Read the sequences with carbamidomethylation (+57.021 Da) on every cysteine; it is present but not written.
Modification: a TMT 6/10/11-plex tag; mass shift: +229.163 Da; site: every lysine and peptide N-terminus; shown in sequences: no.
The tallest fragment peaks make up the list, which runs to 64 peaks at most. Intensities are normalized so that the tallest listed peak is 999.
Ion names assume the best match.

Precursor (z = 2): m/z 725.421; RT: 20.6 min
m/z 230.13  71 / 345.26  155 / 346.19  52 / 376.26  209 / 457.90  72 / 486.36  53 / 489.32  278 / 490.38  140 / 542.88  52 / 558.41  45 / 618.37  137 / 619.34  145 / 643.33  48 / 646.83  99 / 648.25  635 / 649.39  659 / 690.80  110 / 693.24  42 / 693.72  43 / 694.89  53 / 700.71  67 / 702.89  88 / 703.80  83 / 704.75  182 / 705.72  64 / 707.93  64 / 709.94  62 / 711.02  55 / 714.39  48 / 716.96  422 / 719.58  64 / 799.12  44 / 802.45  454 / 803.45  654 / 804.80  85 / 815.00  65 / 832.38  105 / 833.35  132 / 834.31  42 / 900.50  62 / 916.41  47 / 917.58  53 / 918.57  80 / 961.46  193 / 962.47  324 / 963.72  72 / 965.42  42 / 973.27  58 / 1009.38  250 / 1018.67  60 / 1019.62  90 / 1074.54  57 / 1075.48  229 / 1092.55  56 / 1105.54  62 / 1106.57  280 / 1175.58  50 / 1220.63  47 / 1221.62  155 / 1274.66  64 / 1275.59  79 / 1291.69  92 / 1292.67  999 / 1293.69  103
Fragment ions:
376.26,y1+ +K
489.32,y2+ +L
618.37,y3+ +E
802.45,y5+ +AL
917.58,y6+ +D
1018.67,y7+ +T
1105.54,y8+ +S
345.26,b1+ +D
648.25,b4+ +STD
832.38,b6+ +AL
961.46,b7+ +E
1074.54,b8+ +L
714.39,y4-NH3+
900.50,y6-NH3+
Putative IDs: {"DSTDALELK": 0.99}
Share of listed intensity explained: 26%; Bonds covered: 7 of 8; Protein match: Dihydrolipoyl dehydrogenase (lpdA, P0A9P2); Location: 164-172; Organism: Escherichia coli; Precursor neutral mass: 1448.827 Da; Cleavage: one end was not made by the enzyme

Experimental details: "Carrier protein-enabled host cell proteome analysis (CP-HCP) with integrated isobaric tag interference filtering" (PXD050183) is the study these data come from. The sample was taken from Escherichia coli. Sample conditions: strain: DH5-alpha; material: cell lysate digest; medium: LB broth. Peptides were produced with trypsin as the protease. Instrument: Orbitrap Fusion; fragmentation: CID. Fragment m/z values are accurate only to about 0.5.